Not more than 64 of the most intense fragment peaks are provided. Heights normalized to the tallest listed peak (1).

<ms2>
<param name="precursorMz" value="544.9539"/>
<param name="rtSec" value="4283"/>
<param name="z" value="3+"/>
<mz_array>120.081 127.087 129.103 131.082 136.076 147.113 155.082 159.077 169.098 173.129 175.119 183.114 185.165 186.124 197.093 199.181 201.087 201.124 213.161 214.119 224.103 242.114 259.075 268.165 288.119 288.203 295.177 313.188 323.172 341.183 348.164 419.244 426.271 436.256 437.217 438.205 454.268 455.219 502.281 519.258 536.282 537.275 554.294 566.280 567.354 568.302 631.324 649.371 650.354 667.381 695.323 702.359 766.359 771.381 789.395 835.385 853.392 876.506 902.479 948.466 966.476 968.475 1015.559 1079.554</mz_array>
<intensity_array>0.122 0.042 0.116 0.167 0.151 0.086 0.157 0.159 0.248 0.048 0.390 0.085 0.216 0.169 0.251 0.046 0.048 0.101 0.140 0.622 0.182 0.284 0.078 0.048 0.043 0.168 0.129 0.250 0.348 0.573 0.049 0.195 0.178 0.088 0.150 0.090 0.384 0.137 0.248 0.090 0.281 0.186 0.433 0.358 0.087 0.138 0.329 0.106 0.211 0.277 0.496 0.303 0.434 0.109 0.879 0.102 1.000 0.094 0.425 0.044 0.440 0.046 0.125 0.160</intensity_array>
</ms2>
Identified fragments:
| m/z | ion |
|---|---|
| 175.119 | y1 +R |
| 288.203 | y2 +L |
| 419.244 | y3 +M |
| 566.280 | y4 +M(+15.99) |
| 695.323 | y5 +E |
| 348.164 | y5²⁺ |
| 766.359 | y6 +A |
| 853.392 | y7 +S |
| 966.476 | y8 +L |
| 1079.554 | y9 +I |
| 214.119 | b2 +VN |
| 554.294 | b6 |
| 667.381 | b7 +I |
| 502.281 | y4-CH4SO |
| 631.324 | y5-CH4SO |
| 702.359 | y6-CH4SO |
| 789.395 | y7-CH4SO |
| 835.385 | y7-H2O |
| 902.479 | y8-CH4SO |
| 948.466 | y8-H2O |
| 1015.559 | y9-CH4SO |
| 197.093 | b2-NH3 |
| 437.217 | b5-H2O |
| 536.282 | b6-H2O |
| 649.371 | b7-H2O |
| 650.354 | b7-NH3 |
| 186.124 | a2 |
| 127.087 | internal PG-CO |
| 131.082 | internal SA-CO |
| 155.082 | internal PG |
| 159.077 | internal SA |
| 173.129 | internal LS-CO |
| 183.114 | internal LS-H2O |
| 185.165 | internal VI-CO |
| 201.087 | internal AE |
| 201.124 | internal LS |
| 213.161 | internal VI |
| 224.103 | internal PGS-H2O |
| 242.114 | internal PGS |
| 288.119 | internal SAE |
| 341.183 | internal PGSV |
| 454.268 | internal PGSVI |
| 567.354 | internal PGSVIL |
Putative peptide: VNPGSVILSAEM(+15.99)MLR (fairly high, 95%)
Theoretical neutral mass: 1631.8375 Da | Precursor mass error: +1.5 ppm | Share of listed intensity explained: 80% | Bond coverage: 10 of 14 | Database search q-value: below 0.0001 | Protein match: Isocitrate dehydrogenase [NADP] (GPY51_01380, A0A6L9JME1) | Taxon: Photorhabdus laumondii

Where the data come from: Species of origin: Photorhabdus laumondii. The peptides result from digestion with trypsin. The instrument used was Q Exactive.